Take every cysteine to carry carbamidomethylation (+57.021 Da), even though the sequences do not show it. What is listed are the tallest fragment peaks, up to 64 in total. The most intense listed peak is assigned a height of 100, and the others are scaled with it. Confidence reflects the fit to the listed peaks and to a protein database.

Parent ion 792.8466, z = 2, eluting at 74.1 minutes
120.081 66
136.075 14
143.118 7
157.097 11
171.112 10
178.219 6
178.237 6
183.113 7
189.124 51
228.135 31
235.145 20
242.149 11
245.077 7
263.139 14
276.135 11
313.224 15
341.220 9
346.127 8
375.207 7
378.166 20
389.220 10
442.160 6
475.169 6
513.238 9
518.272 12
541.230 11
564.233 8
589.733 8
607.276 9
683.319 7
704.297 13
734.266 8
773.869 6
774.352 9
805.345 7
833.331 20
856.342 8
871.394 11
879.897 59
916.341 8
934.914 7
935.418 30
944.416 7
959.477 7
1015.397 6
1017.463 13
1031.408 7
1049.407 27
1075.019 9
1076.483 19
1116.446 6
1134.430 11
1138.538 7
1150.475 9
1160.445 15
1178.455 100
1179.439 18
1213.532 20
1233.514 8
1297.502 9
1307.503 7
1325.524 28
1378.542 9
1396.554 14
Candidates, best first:
#1 VYDYYETDEFAVA - secure, 99%
PTMs: none
Explained intensity: 53%
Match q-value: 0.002
From protein: Alpha-2-macroglobulin (A2M, Q7SIH1)
Taxon: Bos taurus
Peptide ends: one end was not made by the enzyme
Order taken from the database: V1-Y2, T7-D8, V12-A13
Annotation:
120.081 66 imm F
136.075 14 imm Y
143.118 7 ?
157.097 11 ?
171.112 10 y2-18
178.219 6 ?
178.237 6 ?
183.113 7 ?
189.124 51 y2
228.135 31 ?
235.145 20 a2
242.149 11 y3-18
245.077 7 int(DE)
263.139 14 b2
276.135 11 ?
313.224 15 ?
341.220 9 ?
346.127 8 int(ETD)
375.207 7 ?
378.166 20 b3
389.220 10 y4-18
442.160 6 int(YDY)
475.169 6 int(ETDE)
513.238 9 a4
518.272 12 ?
541.230 11 b4
564.233 8 ?
589.733 8 ?
607.276 9 ?
683.319 7 ?
704.297 13 b5
734.266 8 ?
773.869 6 ?
774.352 9 ?
805.345 7 a6
833.331 20 b6
856.342 8 ?
871.394 11 ?
879.897 59 ?
916.341 8 ?
934.914 7 ?
935.418 30 ?
944.416 7 ?
959.477 7 ?
1015.397 6 ?
1017.463 13 ?
1031.408 7 b8-18
1049.407 27 b8
1075.019 9 ?
1076.483 19 ?
1116.446 6 ?
1134.430 11 ?
1138.538 7 ?
1150.475 9 ?
1160.445 15 b9-18
1178.455 100 b9
1179.439 18 ?
1213.532 20 ?
1233.514 8 ?
1297.502 9 ?
1307.503 7 b10-18
1325.524 28 b10
1378.542 9 b11-18
1396.554 14 b11

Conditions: The analysed material came from Mus musculus. Pelleted small EVs lysed in 2% SDS, BCA quantified, trypsin digested overnight; nanoLC-MS/MS on Orbitrap Fusion Lumos in data-dependent mode; MaxQuant/Andromeda search against mouse SwissProt, label-free with match between runs. Conditions of this sample: strain: MIN6; material: small extracellular vesicles from beta cells; treatment: pro-inflammatory cytokines. Cleaved with trypsin. The peptide ions were fragmented by HCD; the mass spectrometer was Orbitrap Fusion Lumos.